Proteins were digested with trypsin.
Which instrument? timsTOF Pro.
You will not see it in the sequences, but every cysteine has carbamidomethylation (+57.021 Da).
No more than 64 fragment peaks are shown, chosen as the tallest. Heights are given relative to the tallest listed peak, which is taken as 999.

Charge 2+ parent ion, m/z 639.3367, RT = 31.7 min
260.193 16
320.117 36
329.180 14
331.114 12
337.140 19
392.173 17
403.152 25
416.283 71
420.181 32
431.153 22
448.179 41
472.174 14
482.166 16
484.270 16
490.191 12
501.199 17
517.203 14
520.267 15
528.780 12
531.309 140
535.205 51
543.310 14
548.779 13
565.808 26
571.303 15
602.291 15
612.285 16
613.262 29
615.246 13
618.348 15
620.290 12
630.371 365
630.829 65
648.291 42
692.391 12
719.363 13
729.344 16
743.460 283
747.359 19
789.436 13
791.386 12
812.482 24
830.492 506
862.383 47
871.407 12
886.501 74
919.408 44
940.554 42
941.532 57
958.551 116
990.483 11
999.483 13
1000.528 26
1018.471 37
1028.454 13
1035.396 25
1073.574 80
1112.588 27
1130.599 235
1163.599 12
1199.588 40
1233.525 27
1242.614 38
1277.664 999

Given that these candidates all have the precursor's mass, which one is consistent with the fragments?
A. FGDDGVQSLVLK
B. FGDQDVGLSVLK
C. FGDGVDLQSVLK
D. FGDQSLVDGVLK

FGDQSLVDGVLK, candidate D. Series b and y, matched ions: 7 for A, 9 for B, 7 for C and 17 for D.

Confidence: 99%
Ions assigned: y2 260.193 | y4 416.283 | y5 531.309 | y6 630.371 | y7 743.460 | y8 830.492 | y9 958.551 | y10 1073.574 | y11 1130.599 | y11++ 565.808 | b3 320.117 | b4 448.179 | b5 535.205 | b6 648.291 | b7 747.359 | b8 862.383 | b9 919.408 | b10 1018.471 | y8-H2O 812.482 | y9-H2O 940.554 | y9-NH3 941.532 | y10-NH3++ 528.780 | y11-H2O 1112.588 | b4-NH3 431.153 | b5-H2O 517.203 | b7-H2O 729.344 | a4 420.181 | a7 719.363 | a10 990.483 | p-NH3++ 630.829 | p 1277.664 | internal QSL 329.180